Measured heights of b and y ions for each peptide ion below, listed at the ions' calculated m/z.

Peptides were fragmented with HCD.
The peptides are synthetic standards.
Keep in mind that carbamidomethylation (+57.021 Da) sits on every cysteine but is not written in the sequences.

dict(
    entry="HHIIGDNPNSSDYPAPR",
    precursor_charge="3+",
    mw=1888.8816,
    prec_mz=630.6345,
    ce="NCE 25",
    ms2={
    175.119: (2.0, "y(1)"),
    220.634: (15.0, "y(4)²⁺"),
    251.150: (1.0, "b(4)²⁺"),
    272.172: (12.0, "y(2)"),
    275.125: (17.0, "b(2)"),
    302.166: (7.0, "y(5)²⁺"),
    337.174: (4.0, "b(6)²⁺"),
    343.209: (6.0, "y(3)"),
    388.209: (12.0, "b(3)"),
    394.196: (17.0, "b(7)²⁺"),
    440.262: (100.0, "y(4)"),
    442.722: (9.0, "b(8)²⁺"),
    499.744: (20.0, "b(9)²⁺"),
    501.293: (18.0, "b(4)"),
    543.260: (38.0, "b(10)²⁺"),
    552.259: (79.0, "y(10)²⁺"),
    558.315: (3.0, "b(5)"),
    586.776: (2.0, "b(11)²⁺"),
    603.325: (50.0, "y(5)"),
    609.281: (3.0, "y(11)²⁺"),
    644.289: (23.0, "b(12)²⁺"),
    673.342: (18.0, "b(6)"),
    695.305: (3.0, "y(13)²⁺"),
    718.352: (36.0, "y(6)"),
    725.821: (9.0, "b(13)²⁺"),
    751.847: (2.0, "y(14)²⁺"),
    774.347: (2.0, "b(14)²⁺"),
    787.385: (100.0, "b(7)"),
    805.384: (39.0, "y(7)"),
    809.866: (2.0, "b(15)²⁺"),
    892.416: (52.0, "y(8)"),
    998.480: (7.0, "b(9)"),
    1006.459: (14.0, "y(9)"),
    1085.512: (3.0, "b(10)"),
    1103.512: (5.0, "y(10)"),
    1287.571: (3.0, "b(12)"),
    1450.635: (3.0, "b(13)")
}
)

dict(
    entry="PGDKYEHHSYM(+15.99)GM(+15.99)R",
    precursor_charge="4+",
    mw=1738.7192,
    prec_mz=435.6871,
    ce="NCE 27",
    ms2={
    155.081: (4.3, "b(2)"),
    175.119: (10.6, "y(1)"),
    263.609: (2.1, "y(4)²⁺"),
    270.108: (17.0, "b(3)"),
    281.137: (4.3, "b(5)²⁺"),
    322.154: (12.8, "y(2)"),
    345.141: (19.2, "y(5)²⁺"),
    345.658: (4.3, "b(6)²⁺"),
    350.813: (4.3, "y(8)³⁺"),
    351.158: (44.7, "b(9)³⁺"),
    379.176: (83.0, "y(3)"),
    388.657: (12.8, "y(6)²⁺"),
    405.512: (46.8, "b(10)³⁺"),
    414.188: (23.4, "b(7)²⁺"),
    448.182: (14.9, "y(10)³⁺"),
    454.524: (25.5, "b(11)³⁺"),
    457.186: (17.0, "y(7)²⁺"),
    482.717: (44.7, "b(8)²⁺"),
    490.880: (19.2, "y(11)³⁺"),
    525.716: (25.5, "y(8)²⁺"),
    529.222: (10.6, "y(12)³⁺"),
    548.229: (100.0, "y(13)³⁺"),
    561.267: (12.8, "b(5)"),
    590.237: (17.0, "y(9)²⁺"),
    607.765: (36.2, "b(10)²⁺"),
    671.769: (17.0, "y(10)²⁺"),
    689.275: (17.0, "y(5)"),
    709.793: (4.3, "b(12)²⁺"),
    776.307: (10.6, "y(6)"),
    827.368: (10.6, "b(7)")
}
)

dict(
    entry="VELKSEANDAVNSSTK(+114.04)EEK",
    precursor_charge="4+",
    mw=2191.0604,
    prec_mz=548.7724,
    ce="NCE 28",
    ms2={
    147.113: (25.0, "y(1)"),
    229.118: (100.0, "b(2)"),
    276.155: (19.0, "y(2)"),
    342.202: (5.0, "b(3)"),
    343.690: (8.0, "b(6)²⁺"),
    374.695: (5.0, "y(5)²⁺"),
    405.198: (14.0, "y(3)"),
    418.211: (5.0, "y(6)²⁺"),
    436.230: (8.0, "b(8)²⁺"),
    461.727: (22.0, "y(7)²⁺"),
    493.743: (78.0, "b(9)²⁺"),
    518.749: (44.0, "y(8)²⁺"),
    529.262: (44.0, "b(10)²⁺"),
    568.283: (29.0, "y(9)²⁺"),
    578.796: (9.0, "b(11)²⁺"),
    603.802: (12.0, "y(10)²⁺"),
    617.629: (8.0, "y(16)³⁺"),
    647.336: (34.0, "y(4)"),
    655.324: (48.0, "y(17)³⁺"),
    661.315: (23.0, "y(11)²⁺"),
    679.333: (7.0, "b(13)²⁺"),
    698.338: (22.0, "y(18)³⁺"),
    718.337: (7.0, "y(12)²⁺"),
    748.384: (75.0, "y(5)"),
    757.409: (20.0, "b(7)"),
    773.373: (12.0, "b(15)²⁺"),
    835.416: (66.0, "y(6)"),
    861.892: (15.0, "y(15)²⁺"),
    871.452: (7.0, "b(8)"),
    922.448: (87.0, "y(7)"),
    925.940: (7.0, "y(16)²⁺"),
    986.479: (18.0, "b(9)"),
    1036.491: (93.0, "y(8)"),
    1057.516: (33.0, "b(10)"),
    1135.559: (14.0, "y(9)")
}
)

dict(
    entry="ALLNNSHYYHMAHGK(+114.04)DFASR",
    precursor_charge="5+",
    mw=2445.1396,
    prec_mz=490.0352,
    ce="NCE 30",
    ms2={
    175.119: (10.0, "y(1)"),
    185.128: (33.0, "b(2)"),
    262.151: (12.0, "y(2)"),
    333.188: (15.0, "y(3)"),
    419.214: (3.0, "y(6)²⁺"),
    447.725: (4.0, "y(7)²⁺"),
    457.551: (3.0, "y(11)³⁺"),
    480.257: (28.0, "y(4)"),
    516.255: (26.0, "y(8)²⁺"),
    551.773: (10.0, "y(9)²⁺"),
    566.260: (29.0, "y(13)³⁺"),
    595.283: (26.0, "y(5)"),
    611.946: (35.0, "y(14)³⁺"),
    617.293: (22.0, "y(10)²⁺"),
    640.957: (26.0, "y(15)³⁺"),
    678.971: (49.0, "y(16)³⁺"),
    685.823: (24.0, "y(11)²⁺"),
    705.327: (9.0, "b(17)³⁺"),
    716.985: (100.0, "y(17)³⁺"),
    754.680: (18.0, "y(18)³⁺"),
    767.354: (27.0, "y(12)²⁺"),
    837.421: (6.0, "y(6)"),
    848.886: (30.0, "y(13)²⁺"),
    894.443: (24.0, "y(7)"),
    917.416: (11.0, "y(14)²⁺"),
    960.932: (8.0, "y(15)²⁺"),
    1031.502: (12.0, "y(8)"),
    1102.539: (7.0, "y(9)")
}
)

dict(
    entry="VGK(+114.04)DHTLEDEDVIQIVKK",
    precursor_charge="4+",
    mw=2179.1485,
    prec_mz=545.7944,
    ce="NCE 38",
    ms2={
    147.113: (42.0, "y(1)"),
    157.097: (12.0, "b(2)"),
    275.208: (83.0, "y(2)"),
    308.213: (4.0, "y(5)²⁺"),
    326.164: (4.0, "b(5)²⁺"),
    364.755: (14.0, "y(6)²⁺"),
    374.276: (60.0, "y(3)"),
    376.688: (4.0, "b(6)²⁺"),
    399.235: (10.0, "b(3)"),
    433.230: (4.0, "b(7)²⁺"),
    487.360: (61.0, "y(4)"),
    497.751: (14.0, "b(8)²⁺"),
    514.262: (5.0, "b(4)"),
    555.265: (35.0, "b(9)²⁺"),
    615.419: (100.0, "y(5)"),
    619.786: (27.0, "b(10)²⁺"),
    651.321: (12.0, "b(5)"),
    658.359: (4.0, "y(11)²⁺"),
    677.299: (75.0, "b(11)²⁺"),
    726.834: (6.0, "b(12)²⁺"),
    728.503: (71.0, "y(6)"),
    752.369: (8.0, "b(6)"),
    827.571: (9.0, "y(7)"),
    865.453: (18.0, "b(7)"),
    942.598: (15.0, "y(8)"),
    994.495: (19.0, "b(8)"),
    1071.641: (7.0, "y(9)"),
    1109.522: (15.0, "b(9)"),
    1186.668: (7.0, "y(10)"),
    1353.592: (41.0, "b(11)")
}
)

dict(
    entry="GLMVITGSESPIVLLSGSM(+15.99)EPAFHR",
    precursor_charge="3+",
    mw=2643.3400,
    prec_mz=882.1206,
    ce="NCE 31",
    ms2={
    171.113: (16.0, "b(2)"),
    175.119: (14.0, "y(1)"),
    302.153: (100.0, "b(3)"),
    312.178: (14.0, "y(2)"),
    401.222: (49.0, "b(4)"),
    459.246: (8.0, "y(3)"),
    615.353: (6.0, "b(6)"),
    627.336: (35.0, "y(5)"),
    730.372: (6.0, "y(13)²⁺"),
    756.379: (8.0, "y(6)"),
    835.440: (16.0, "y(15)²⁺"),
    878.956: (9.0, "y(16)²⁺"),
    986.993: (8.0, "y(18)²⁺"),
    990.446: (10.0, "y(8)"),
    1015.504: (20.0, "y(19)²⁺"),
    1047.468: (34.0, "y(9)"),
    1066.028: (23.0, "y(20)²⁺"),
    1122.570: (13.0, "y(21)²⁺"),
    1134.500: (58.0, "y(10)"),
    1172.104: (7.0, "y(22)²⁺"),
    1247.584: (39.0, "y(11)"),
    1360.668: (41.0, "y(12)"),
    1459.736: (19.0, "y(13)"),
    1669.873: (13.0, "y(15)")
}
)

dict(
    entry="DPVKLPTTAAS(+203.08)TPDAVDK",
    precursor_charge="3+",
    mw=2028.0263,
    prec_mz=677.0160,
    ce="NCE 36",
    ms2={
    147.113: (12.0, "y(1)"),
    213.087: (39.0, "b(2)"),
    262.140: (25.0, "y(2)"),
    312.155: (75.0, "b(3)"),
    322.666: (3.0, "y(6)²⁺"),
    361.208: (12.0, "y(3)"),
    432.245: (25.0, "y(4)"),
    440.250: (34.0, "b(4)"),
    462.263: (5.0, "b(9)²⁺"),
    547.272: (3.0, "y(5)"),
    553.334: (82.0, "b(5)"),
    644.325: (100.0, "y(6)"),
    745.373: (18.0, "y(7)"),
    852.483: (6.0, "b(8)"),
    923.520: (3.0, "b(9)"),
    1177.558: (3.0, "y(10)")
}
)

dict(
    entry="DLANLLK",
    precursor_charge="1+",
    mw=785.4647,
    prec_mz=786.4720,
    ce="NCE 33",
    ms2={
    147.113: (28.0, "y(1)"),
    229.118: (55.0, "b(2)"),
    260.197: (30.0, "y(2)"),
    300.155: (44.0, "b(3)"),
    373.281: (32.0, "y(3)"),
    414.198: (100.0, "b(4)"),
    487.324: (24.0, "y(4)"),
    527.282: (90.0, "b(5)"),
    558.361: (21.0, "y(5)"),
    671.445: (19.0, "y(6)")
}
)

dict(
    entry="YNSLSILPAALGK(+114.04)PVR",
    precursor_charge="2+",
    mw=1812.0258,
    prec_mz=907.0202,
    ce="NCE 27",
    ms2={
    175.119: (1.0, "y(1)"),
    278.114: (5.0, "b(2)"),
    365.146: (6.0, "b(3)"),
    371.240: (5.0, "y(3)"),
    478.230: (2.0, "b(4)"),
    511.809: (3.0, "y(9)²⁺"),
    565.262: (3.0, "b(5)"),
    568.351: (1.0, "y(10)²⁺"),
    670.399: (6.0, "y(5)"),
    678.346: (5.0, "b(6)"),
    768.467: (1.0, "y(14)²⁺"),
    783.484: (4.0, "y(6)"),
    791.430: (3.0, "b(7)"),
    854.521: (3.0, "y(7)"),
    925.558: (2.0, "y(8)"),
    1022.611: (100.0, "y(9)"),
    1135.695: (28.0, "y(10)"),
    1248.779: (8.0, "y(11)"),
    1335.811: (13.0, "y(12)"),
    1448.895: (2.0, "y(13)"),
    1535.927: (1.0, "y(14)")
}
)

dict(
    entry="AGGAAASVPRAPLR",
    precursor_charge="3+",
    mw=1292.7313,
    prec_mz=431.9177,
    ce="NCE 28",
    ms2={
    129.066: (16.0, "b(2)"),
    175.119: (6.0, "y(1)"),
    186.087: (19.0, "b(3)"),
    257.124: (8.0, "b(4)"),
    328.162: (3.0, "b(5)"),
    355.227: (3.0, "y(6)²⁺"),
    404.761: (2.0, "y(7)²⁺"),
    448.277: (20.0, "y(8)²⁺"),
    483.796: (54.0, "y(9)²⁺"),
    519.314: (100.0, "y(10)²⁺"),
    554.833: (22.0, "y(11)²⁺"),
    583.344: (72.0, "y(12)²⁺"),
    611.854: (82.0, "y(13)²⁺")
}
)

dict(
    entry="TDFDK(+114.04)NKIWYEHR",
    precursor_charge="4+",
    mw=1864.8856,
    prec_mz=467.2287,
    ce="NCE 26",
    ms2={
    156.593: (2.0, "y(2)²⁺"),
    175.119: (7.0, "y(1)"),
    217.082: (33.0, "b(2)"),
    302.646: (4.0, "y(4)²⁺"),
    312.178: (17.0, "y(2)"),
    344.519: (1.0, "y(7)³⁺"),
    359.517: (1.0, "b(8)³⁺"),
    395.685: (14.0, "y(5)²⁺"),
    441.220: (19.0, "y(3)"),
    452.227: (7.0, "y(6)²⁺"),
    479.177: (3.0, "b(4)"),
    501.588: (15.0, "y(10)³⁺"),
    516.275: (3.0, "y(7)²⁺"),
    538.772: (2.0, "b(8)²⁺"),
    550.611: (100.0, "y(11)³⁺"),
    573.296: (8.0, "y(8)²⁺"),
    588.953: (32.0, "y(12)³⁺"),
    604.284: (34.0, "y(4)"),
    631.812: (2.0, "b(9)²⁺"),
    694.365: (11.0, "y(9)²⁺"),
    751.879: (19.0, "y(10)²⁺"),
    790.363: (34.0, "y(5)"),
    903.447: (3.0, "y(6)")
}
)

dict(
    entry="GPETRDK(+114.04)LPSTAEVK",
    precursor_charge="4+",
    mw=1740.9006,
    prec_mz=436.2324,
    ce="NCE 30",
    ms2={
    147.113: (53.0, "y(1)"),
    155.081: (51.0, "b(2)"),
    223.634: (7.0, "y(4)²⁺"),
    246.181: (100.0, "y(2)"),
    271.140: (6.0, "b(5)²⁺"),
    274.158: (6.0, "y(5)²⁺"),
    284.124: (16.0, "b(3)"),
    300.151: (11.0, "b(7)³⁺"),
    366.200: (36.0, "y(7)²⁺"),
    375.224: (27.0, "y(3)"),
    446.261: (87.0, "y(4)"),
    449.723: (22.0, "b(7)²⁺"),
    506.265: (34.0, "b(8)²⁺"),
    547.309: (82.0, "y(5)"),
    554.791: (10.0, "b(9)²⁺"),
    598.307: (46.0, "b(10)²⁺"),
    601.325: (8.0, "y(10)²⁺"),
    634.341: (53.0, "y(6)"),
    656.300: (13.0, "b(6)"),
    731.393: (57.0, "y(7)"),
    898.438: (16.0, "b(7)"),
    1011.522: (20.0, "b(8)")
}
)

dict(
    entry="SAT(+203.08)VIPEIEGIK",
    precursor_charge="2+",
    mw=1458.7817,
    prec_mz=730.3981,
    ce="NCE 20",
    ms2={
    147.113: (2.0, "y(1)"),
    463.203: (2.0, "b(3)"),
    562.272: (2.0, "b(4)"),
    686.882: (6.0, "y(11)²⁺"),
    785.440: (100.0, "y(7)"),
    898.524: (28.0, "y(8)"),
    997.593: (14.0, "y(9)")
}
)

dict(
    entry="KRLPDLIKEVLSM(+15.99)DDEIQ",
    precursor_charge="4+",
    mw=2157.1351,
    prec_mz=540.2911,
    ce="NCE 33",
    ms2={
    147.076: (100.0, "y(1)"),
    260.160: (6.0, "y(2)"),
    285.203: (1.0, "b(2)"),
    305.687: (4.0, "b(5)²⁺"),
    362.229: (3.0, "b(6)²⁺"),
    398.287: (1.0, "b(3)"),
    418.771: (4.0, "b(7)²⁺"),
    482.819: (3.0, "b(8)²⁺"),
    513.969: (3.0, "b(13)³⁺"),
    547.340: (4.0, "b(9)²⁺"),
    552.311: (8.0, "b(14)³⁺"),
    590.654: (16.0, "b(15)³⁺"),
    596.874: (12.0, "b(10)²⁺"),
    610.367: (4.0, "b(5)"),
    633.668: (2.0, "b(16)³⁺"),
    653.416: (20.0, "b(11)²⁺"),
    696.932: (7.0, "b(12)²⁺"),
    723.451: (2.0, "b(6)"),
    770.450: (4.0, "b(13)²⁺"),
    827.963: (6.0, "b(14)²⁺"),
    836.535: (4.0, "b(7)"),
    885.477: (14.0, "b(15)²⁺"),
    949.998: (21.0, "b(16)²⁺")
}
)